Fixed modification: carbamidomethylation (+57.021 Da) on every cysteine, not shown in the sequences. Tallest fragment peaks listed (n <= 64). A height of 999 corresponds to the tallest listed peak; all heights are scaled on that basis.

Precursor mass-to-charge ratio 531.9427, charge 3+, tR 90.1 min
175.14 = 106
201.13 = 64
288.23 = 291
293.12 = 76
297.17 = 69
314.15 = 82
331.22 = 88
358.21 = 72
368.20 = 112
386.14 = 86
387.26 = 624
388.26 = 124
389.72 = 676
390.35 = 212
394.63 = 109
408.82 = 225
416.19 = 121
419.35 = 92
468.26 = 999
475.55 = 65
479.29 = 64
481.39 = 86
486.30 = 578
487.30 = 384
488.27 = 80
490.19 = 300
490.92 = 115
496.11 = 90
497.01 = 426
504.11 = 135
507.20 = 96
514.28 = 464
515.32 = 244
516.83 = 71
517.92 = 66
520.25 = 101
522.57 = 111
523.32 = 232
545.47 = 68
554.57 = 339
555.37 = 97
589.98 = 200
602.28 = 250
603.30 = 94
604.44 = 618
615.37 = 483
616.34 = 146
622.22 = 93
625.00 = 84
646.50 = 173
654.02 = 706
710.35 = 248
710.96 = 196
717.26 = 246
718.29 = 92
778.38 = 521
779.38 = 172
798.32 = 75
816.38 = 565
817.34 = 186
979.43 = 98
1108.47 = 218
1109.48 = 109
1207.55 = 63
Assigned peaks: 175.14 is y1+ +R | 288.23 is y2+ +L | 387.26 is y3+ +V | 486.30 is y4+ +V | 615.37 is y5+ +E | 778.38 is y6+ +Y | 389.72 is y6++ | 497.01 is y8++ +DV | 589.98 is y10++ +AD | 646.50 is y11++ +L | 416.19 is b4+ | 602.28 is b6+ +AD | 717.26 is b7+ +D | 816.38 is b8+ +V | 408.82 is b8++ | 979.43 is b9+ +Y | 490.19 is b9++ | 1108.47 is b10+ +E | 1207.55 is b11+ +V | 604.44 is b11++ | 654.02 is b12++ +V | 468.26 is y4-H2O+ | 545.47 is y9-H2O++ | 798.32 is b8-H2O+ | 481.39 is b9-H2O++ | 554.57 is y9++ or b10++ | 710.35 is y12++ or b13++ | 388.26 is y3+ M+1 | 603.30 is b6+ M+1 | 616.34 is y5+ M+1 | 718.29 is b7+ M+1 | 779.38 is y6+ M+1 | 817.34 is b8+ M+1 | 1109.48 is b10+ M+1
Putative peptide: SSQLADDVYEVVLR [99%]
Modifications: none
Chemical formula: C69H112N18O25
Theoretical neutral mass: 1592.8046 Da
Bonds covered: 10 of 13
Order not shown by the fragments: S1-Q3, A5-D6

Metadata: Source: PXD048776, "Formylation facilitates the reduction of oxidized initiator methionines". Material from Escherichia coli was analysed. Conditions of this sample: method: C18 nanoLC, Orbitrap Fusion Lumos, positive mode, DDA CID. Digested with trypsin. Fragment ions were generated by CID. Expect fragment mass errors of up to 0.5 m/z.